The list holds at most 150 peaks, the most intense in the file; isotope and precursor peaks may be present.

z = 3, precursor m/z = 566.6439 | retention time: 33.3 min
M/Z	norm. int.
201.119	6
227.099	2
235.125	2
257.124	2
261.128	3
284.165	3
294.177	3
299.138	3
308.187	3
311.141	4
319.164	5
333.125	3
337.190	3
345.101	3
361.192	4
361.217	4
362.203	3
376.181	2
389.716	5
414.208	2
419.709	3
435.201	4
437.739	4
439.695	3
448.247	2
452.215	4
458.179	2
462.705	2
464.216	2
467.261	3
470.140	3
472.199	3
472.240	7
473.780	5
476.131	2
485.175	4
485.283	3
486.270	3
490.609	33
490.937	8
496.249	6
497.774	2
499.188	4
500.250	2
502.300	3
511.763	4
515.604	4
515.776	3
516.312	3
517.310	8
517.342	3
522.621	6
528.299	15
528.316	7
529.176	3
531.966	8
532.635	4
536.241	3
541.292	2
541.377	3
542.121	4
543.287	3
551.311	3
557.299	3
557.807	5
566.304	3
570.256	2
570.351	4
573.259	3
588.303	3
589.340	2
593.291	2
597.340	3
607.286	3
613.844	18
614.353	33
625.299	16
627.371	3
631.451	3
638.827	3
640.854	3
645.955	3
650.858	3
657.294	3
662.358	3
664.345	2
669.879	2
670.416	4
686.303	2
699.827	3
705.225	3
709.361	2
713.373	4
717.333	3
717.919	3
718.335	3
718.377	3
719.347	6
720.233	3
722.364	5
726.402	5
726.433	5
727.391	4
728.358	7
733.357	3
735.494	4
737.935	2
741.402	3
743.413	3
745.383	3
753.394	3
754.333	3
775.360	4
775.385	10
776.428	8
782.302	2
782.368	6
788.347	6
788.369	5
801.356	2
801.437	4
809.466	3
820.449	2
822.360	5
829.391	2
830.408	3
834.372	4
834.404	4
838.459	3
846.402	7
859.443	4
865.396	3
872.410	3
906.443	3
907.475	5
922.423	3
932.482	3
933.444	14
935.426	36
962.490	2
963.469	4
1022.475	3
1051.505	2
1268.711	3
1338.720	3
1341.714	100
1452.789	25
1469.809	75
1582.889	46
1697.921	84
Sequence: DIKDLVRDEPGVSVR - 0.99
Mods: none; Chemical formula: C72H124N22O25; Theoretical neutral mass: 1696.9108 Da; Cleavages seen: 9 of 14; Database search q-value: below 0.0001; Source protein: TonB-dependent outer membrane channel HutA (hutA, A0A0H3CA06); Location: 72-86; Organism: Caulobacter vibrioides; Observed mass: 1696.910 Da; Residues whose order the peaks leave open: V6-D8, G11-V12, S13-R15
Peaks accounted for:
284.17 → b5-H2O 2+
361.22 → y3
472.24 → b4
490.61 → y13 3+
517.31 → y5
528.30 → y14 3+
557.30 → y10 2+
597.34 → y6-NH3
613.84 → y11 2+
614.35 → y6
662.36 → y12-H2O 2+
726.40 → y13-H2O 2+
743.41 → y7
753.39 → b14-H2O 2+
1341.71 → y12
1452.79 → y13-NH3
1469.81 → y13
1582.89 → y14
1697.92 → prec

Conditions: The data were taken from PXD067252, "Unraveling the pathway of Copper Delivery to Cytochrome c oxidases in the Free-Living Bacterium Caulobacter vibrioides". The sample was sourced from Caulobacter vibrioides NA1000. Conditions of this sample: strain: NA1000; material: whole cells. Proteolysis: trypsin. The experiment used timsTOF Pro as its mass spectrometer.